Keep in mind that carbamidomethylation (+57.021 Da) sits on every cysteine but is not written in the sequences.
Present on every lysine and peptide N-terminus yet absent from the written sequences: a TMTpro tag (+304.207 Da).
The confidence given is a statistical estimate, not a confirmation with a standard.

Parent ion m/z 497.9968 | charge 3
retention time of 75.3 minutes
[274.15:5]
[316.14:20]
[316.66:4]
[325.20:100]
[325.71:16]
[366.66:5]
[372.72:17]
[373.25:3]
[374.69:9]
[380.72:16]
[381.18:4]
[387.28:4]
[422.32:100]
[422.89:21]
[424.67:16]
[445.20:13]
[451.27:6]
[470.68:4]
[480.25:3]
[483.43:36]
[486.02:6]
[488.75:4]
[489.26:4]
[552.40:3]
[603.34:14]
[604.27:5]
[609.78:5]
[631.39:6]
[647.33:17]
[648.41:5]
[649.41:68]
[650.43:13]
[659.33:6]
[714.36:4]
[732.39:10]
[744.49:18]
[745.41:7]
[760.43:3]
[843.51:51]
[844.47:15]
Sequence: LGVGIVPTK
Confidence: 0.65
Lower-ranked matches: LGVGLVPTK - 0.30
Explained peaks, assuming the first:
- b4++, 316.14
- y3++, 325.20
- b5++, 372.72
- y4++, 374.69
- b6++, 422.32
- y1, 451.27
- y2, 552.40
- y3, 649.41
- y3 isotope, 650.43
- b5, 744.49
- b5 isotope, 745.41
- b6, 843.51
- b6 isotope, 844.47

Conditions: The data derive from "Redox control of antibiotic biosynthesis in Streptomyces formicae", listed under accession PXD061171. Organism of origin: Streptomyces formicae. The sample: material: whole-cell biomass; medium: SFM agar; time: 5 days growth. The digesting enzyme was trypsin. Recorded with CID fragmentation (instrument: Orbitrap Eclipse). Fragment m/z values are accurate only to about 0.5.